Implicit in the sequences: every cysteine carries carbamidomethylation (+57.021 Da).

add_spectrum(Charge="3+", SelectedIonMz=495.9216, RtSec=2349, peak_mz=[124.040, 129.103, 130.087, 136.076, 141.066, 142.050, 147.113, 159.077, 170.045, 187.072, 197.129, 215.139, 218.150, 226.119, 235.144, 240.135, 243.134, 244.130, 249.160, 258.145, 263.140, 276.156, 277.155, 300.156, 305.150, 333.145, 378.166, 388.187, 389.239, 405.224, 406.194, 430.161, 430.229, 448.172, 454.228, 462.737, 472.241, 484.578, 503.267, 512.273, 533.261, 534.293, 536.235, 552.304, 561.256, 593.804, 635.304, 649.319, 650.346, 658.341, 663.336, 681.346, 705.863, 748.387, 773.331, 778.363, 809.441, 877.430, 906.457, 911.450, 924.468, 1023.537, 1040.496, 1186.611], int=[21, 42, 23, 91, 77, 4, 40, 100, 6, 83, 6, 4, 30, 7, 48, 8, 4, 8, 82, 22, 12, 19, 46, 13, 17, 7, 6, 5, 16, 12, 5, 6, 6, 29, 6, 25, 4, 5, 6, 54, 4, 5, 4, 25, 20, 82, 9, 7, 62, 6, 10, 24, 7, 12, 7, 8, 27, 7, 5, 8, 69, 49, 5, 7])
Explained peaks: 147.113 is y_1 +K; 276.156 is y_2 +E; 389.239 is y_3 +L; 552.304 is y_4 +Y; 681.346 is y_5 +E; 809.441 is y_6 +K; 405.224 is y_6^2; 924.468 is y_7 +D; 462.737 is y_7^2; 1023.537 is y_8 +V; 512.273 is y_8^2; 1186.611 is y_9 +Y; 593.804 is y_9^2; 650.346 is y_10^2 +L; 187.072 is b_2 +GE; 300.156 is b_3 +L; 129.103 is y_1-18; 130.087 is y_1-17; 258.145 is y_2-18; 534.293 is y_4-18; 663.336 is y_5-18; 906.457 is y_7-18; 454.228 is y_7-17^2; 503.267 is y_8-18^2; 705.863 is y_11-18^2; 159.077 is a_2; 215.139 is EL-28 internal; 235.144 is YV-28 internal; 243.134 is EL internal; 244.130 is DK internal; 249.160 is LY-28 internal; 263.140 is YV internal; 277.155 is LY internal; 378.166 is YVD internal; 472.241 is VDKE internal; 536.235 is DKEY internal; 136.076 is immonium Y
Potential peptides: {"GELYVDKEYLEK": 0.99}
Theoretical neutral mass: 1484.7399 Da
Error: +2.1 ppm
Matched intensity: 78%
Bonds covered: 10 of 11
Species: Homo sapiens
Order not shown by the fragments: G1-E2

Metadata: Biological source: Homo sapiens. Fragmentation type: HCD.